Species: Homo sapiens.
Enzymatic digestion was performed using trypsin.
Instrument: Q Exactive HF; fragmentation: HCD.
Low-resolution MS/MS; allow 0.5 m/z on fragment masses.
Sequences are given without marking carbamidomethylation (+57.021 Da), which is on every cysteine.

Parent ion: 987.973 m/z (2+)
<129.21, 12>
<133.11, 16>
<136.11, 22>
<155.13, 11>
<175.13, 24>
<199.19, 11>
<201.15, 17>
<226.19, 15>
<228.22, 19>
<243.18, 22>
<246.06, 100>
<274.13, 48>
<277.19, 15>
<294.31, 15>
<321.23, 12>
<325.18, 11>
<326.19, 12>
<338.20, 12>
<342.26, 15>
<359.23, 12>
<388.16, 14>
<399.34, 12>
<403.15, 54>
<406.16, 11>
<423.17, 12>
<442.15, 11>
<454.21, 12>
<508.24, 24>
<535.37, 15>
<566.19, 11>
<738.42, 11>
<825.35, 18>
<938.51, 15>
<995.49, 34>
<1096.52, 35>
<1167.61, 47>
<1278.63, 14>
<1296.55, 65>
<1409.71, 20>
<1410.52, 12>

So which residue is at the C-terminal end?
R, that is, arginine.

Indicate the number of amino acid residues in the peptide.
Length: 17 residues.

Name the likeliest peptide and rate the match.
CIEYIEATGLSTEGIYR (99%)

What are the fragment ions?
mz,ion
133.11,a1
136.11,Imm-Y
175.13,y1
246.06,a2
274.13,b2
321.23,y2-NH3
338.20,y2
403.15,b3
508.24,y4
566.19,b4
738.42,y6
825.35,y7
938.51,y8
995.49,y9
1096.52,y10
1167.61,y11
1278.63,y12-H2O
1296.55,y12
1409.71,y13
1410.52,y13 isotope